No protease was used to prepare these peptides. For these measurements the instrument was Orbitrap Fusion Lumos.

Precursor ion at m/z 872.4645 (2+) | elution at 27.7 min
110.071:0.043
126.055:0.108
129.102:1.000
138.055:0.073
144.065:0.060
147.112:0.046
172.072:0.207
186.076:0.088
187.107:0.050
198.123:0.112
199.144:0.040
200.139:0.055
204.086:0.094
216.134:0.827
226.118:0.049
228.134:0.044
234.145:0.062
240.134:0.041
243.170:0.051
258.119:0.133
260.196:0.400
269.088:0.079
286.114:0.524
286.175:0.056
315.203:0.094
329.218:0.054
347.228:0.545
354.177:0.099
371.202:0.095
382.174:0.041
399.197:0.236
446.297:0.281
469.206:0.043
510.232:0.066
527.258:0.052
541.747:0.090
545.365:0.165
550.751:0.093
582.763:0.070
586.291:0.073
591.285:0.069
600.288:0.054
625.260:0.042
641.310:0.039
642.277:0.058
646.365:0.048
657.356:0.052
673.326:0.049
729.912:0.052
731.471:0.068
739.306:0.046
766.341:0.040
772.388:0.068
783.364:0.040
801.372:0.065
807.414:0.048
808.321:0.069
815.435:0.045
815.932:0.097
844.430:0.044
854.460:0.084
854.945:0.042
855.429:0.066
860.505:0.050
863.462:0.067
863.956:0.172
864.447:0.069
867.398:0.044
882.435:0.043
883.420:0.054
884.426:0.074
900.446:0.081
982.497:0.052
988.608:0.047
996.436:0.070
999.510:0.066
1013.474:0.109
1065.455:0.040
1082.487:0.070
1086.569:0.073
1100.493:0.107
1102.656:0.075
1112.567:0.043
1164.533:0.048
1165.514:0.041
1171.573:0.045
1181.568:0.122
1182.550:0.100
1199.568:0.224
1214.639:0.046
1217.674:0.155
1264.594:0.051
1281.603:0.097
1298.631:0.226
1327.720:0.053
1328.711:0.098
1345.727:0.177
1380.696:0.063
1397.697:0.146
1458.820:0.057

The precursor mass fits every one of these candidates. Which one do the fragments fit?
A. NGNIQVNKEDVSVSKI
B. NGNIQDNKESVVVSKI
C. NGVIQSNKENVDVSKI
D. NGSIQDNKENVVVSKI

B
b and y ions matched to peaks: 14 for A, 26 for B, 7 for C and 12 for D.

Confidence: 99%
Peak identities: {"y2": 260.196, "y3": 347.228, "y4": 446.297, "y5": 545.365, "y7": 731.471, "y8": 860.505, "y9": 988.608, "y10": 1102.656, "y11": 1217.674, "y12": 1345.727, "y13": 1458.820, "y13++": 729.912, "y15++": 815.435, "b2": 172.072, "b3": 286.114, "b4": 399.197, "b5": 527.258, "b6": 642.277, "b8": 884.426, "b9": 1013.474, "b10": 1100.493, "b10++": 550.751, "b11": 1199.568, "b11++": 600.288, "b12": 1298.631, "b13": 1397.697, "y2-NH3": 243.170, "y3-H2O": 329.218, "y12-H2O": 1327.720, "y12-NH3": 1328.711, "b3-NH3": 269.088, "b4-NH3": 382.174, "b5-NH3": 510.232, "b6-NH3": 625.260, "b7-NH3": 739.306, "b8-NH3": 867.398, "b9-NH3": 996.436, "b10-H2O": 1082.487, "b10-H2O++": 541.747, "b11-H2O": 1181.568, "b11-NH3": 1182.550, "b11-H2O++": 591.285, "b12-NH3": 1281.603, "b12-NH3++": 641.310, "b13-NH3": 1380.696, "a3": 258.119, "a4": 371.202, "a11": 1171.573, "prec-H2O++": 863.462, "prec-NH3++": 863.956, "int SV": 187.107, "int SK-H2O": 198.123, "int VV": 199.144, "int NI-CO": 200.139, "int SK": 216.134, "int NI": 228.134, "int SVV": 286.175, "int VSK": 315.203}